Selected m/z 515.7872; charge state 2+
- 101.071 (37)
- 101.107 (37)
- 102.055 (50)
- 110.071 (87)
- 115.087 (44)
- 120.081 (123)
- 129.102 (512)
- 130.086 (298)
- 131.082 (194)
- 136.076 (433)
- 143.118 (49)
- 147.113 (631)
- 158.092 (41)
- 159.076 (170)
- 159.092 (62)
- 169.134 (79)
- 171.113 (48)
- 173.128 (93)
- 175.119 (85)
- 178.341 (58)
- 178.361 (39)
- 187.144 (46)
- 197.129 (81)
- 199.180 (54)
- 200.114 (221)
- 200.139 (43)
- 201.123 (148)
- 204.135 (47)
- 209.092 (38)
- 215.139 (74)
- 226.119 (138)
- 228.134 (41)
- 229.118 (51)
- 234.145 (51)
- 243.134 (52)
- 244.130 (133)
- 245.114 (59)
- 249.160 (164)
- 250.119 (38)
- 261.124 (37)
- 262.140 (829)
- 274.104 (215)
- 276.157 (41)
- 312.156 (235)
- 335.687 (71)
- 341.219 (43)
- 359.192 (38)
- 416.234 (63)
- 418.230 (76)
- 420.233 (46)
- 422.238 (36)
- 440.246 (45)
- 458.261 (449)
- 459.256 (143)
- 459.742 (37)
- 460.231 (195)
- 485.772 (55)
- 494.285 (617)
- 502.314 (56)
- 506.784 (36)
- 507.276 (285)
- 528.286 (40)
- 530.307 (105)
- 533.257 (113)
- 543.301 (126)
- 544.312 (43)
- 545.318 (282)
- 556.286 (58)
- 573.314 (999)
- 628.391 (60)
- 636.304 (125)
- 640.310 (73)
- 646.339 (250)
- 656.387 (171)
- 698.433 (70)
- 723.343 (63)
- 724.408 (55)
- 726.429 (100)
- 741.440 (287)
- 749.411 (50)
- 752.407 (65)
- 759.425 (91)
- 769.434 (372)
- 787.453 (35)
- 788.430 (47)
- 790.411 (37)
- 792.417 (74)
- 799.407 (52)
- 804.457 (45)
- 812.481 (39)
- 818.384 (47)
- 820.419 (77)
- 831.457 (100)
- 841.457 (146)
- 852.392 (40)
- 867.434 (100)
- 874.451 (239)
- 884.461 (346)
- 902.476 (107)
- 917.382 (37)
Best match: (+43.01)-RPYIPVDK (good, 90%)
Formula: C47H75N13O13
Calculated mass: 1029.5607 Da
Error: -0.9 ppm
Explained intensity: 55%
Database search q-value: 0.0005
Stretches of unproven order: P2-Y3
Annotated peaks: 147.113 is y1, 262.140 is y2, 458.261 is y4, 831.457 is y7, 416.234 is y7^2+, 200.114 is b1, 460.231 is b3, 573.314 is b4, 335.687 is b5^2+, 769.434 is b6, 884.461 is b7, 129.102 is y1-H2O, 130.086 is y1-NH3, 244.130 is y2-H2O, 245.114 is y2-NH3, 440.246 is y4-H2O, 359.192 is y6-NH3^2+, 556.286 is b4-NH3, 752.407 is b6-NH3, 867.434 is b7-NH3, 545.318 is a4, 741.440 is a6, 506.784 is precursor-H2O^2+, 507.276 is precursor-NH3^2+, 169.134 is internal-PV-CO, 197.129 is internal-PV, 261.124 is internal-PY, 312.156 is internal-PVD, 101.107 is Imm-K, 136.076 is Imm-Y

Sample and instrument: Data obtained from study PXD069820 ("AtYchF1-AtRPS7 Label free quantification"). The sample analysed here came from Arabidopsis thaliana. Label-free proteomics of Arabidopsis seedlings overexpressing AtYchF1 or AtRPS7 in their respective knockdown mutant backgrounds. Lines expressing interaction-deficient mutant forms are included to assess the functional significance of the YchF1–RPS7 interaction, with Columbia wild type as a control. Proteolysis: trypsin. Mass spectrometer: Orbitrap Fusion Lumos. Fragmentation method: HCD.